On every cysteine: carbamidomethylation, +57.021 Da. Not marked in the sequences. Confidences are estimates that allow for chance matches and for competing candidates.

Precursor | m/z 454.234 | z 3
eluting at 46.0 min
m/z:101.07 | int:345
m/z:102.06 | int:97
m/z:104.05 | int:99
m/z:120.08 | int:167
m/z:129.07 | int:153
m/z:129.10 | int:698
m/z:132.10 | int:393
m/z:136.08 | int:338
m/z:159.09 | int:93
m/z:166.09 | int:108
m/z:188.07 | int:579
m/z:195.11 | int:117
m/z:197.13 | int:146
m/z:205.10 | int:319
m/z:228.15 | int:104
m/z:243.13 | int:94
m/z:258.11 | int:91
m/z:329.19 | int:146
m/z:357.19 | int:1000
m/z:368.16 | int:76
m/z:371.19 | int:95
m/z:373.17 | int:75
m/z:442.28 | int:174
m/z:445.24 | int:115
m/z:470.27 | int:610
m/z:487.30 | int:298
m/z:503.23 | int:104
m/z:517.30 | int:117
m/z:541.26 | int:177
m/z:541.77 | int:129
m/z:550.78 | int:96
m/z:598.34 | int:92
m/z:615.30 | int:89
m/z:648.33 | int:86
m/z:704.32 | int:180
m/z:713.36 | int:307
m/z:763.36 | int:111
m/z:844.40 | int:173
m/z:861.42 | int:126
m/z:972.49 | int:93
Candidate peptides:
* RAEIQDMKQEL - 99%
Mods: none | Theoretical neutral mass: 1359.6816 Da | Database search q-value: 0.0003 | Observed mass: 1359.680 Da | Termini: one end was not made by the enzyme
Labelled peaks:
m/z:101.07 | int:345 | annotation:imm(Q)
m/z:102.06 | int:97 | annotation:imm(E)
m/z:104.05 | int:99 | annotation:imm(M)
m/z:120.08 | int:167 | annotation:n/a
m/z:129.07 | int:153 | annotation:n/a
m/z:129.10 | int:698 | annotation:n/a
m/z:132.10 | int:393 | annotation:y(1)+
m/z:136.08 | int:338 | annotation:n/a
m/z:159.09 | int:93 | annotation:n/a
m/z:166.09 | int:108 | annotation:n/a
m/z:188.07 | int:579 | annotation:n/a
m/z:195.11 | int:117 | annotation:n/a
m/z:197.13 | int:146 | annotation:n/a
m/z:205.10 | int:319 | annotation:n/a
m/z:228.15 | int:104 | annotation:b(2)+
m/z:243.13 | int:94 | annotation:y(2)-H2O+
m/z:258.11 | int:91 | annotation:int QE
m/z:329.19 | int:146 | annotation:a(3)+
m/z:357.19 | int:1000 | annotation:b(3)+
m/z:368.16 | int:76 | annotation:n/a
m/z:371.19 | int:95 | annotation:y(3)-H2O+
m/z:373.17 | int:75 | annotation:n/a
m/z:442.28 | int:174 | annotation:a(4)+
m/z:445.24 | int:115 | annotation:n/a
m/z:470.27 | int:610 | annotation:b(4)+
m/z:487.30 | int:298 | annotation:n/a
m/z:503.23 | int:104 | annotation:int QDMK
m/z:517.30 | int:117 | annotation:y(4)+
m/z:541.26 | int:177 | annotation:n/a
m/z:541.77 | int:129 | annotation:b(9)-H2O++
m/z:550.78 | int:96 | annotation:b(9)++
m/z:598.34 | int:92 | annotation:b(5)+
m/z:615.30 | int:89 | annotation:b(10)++
m/z:648.33 | int:86 | annotation:y(5)+
m/z:704.32 | int:180 | annotation:n/a
m/z:713.36 | int:307 | annotation:b(6)+
m/z:763.36 | int:111 | annotation:y(6)+
m/z:844.40 | int:173 | annotation:b(7)+
m/z:861.42 | int:126 | annotation:n/a
m/z:972.49 | int:93 | annotation:b(8)+

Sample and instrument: organism=Homo sapiens. Experimental condition: material: prefrontal cortex, sarkosyl-insoluble filament extract; clinical group: FTLD-TDP type C; extract: sarkosyl-insoluble, chymotrypsin digest; fraction: 1. The proteins were cleaved with chymotrypsin. Fragment spectra were generated by HCD and measured on Q Exactive Plus.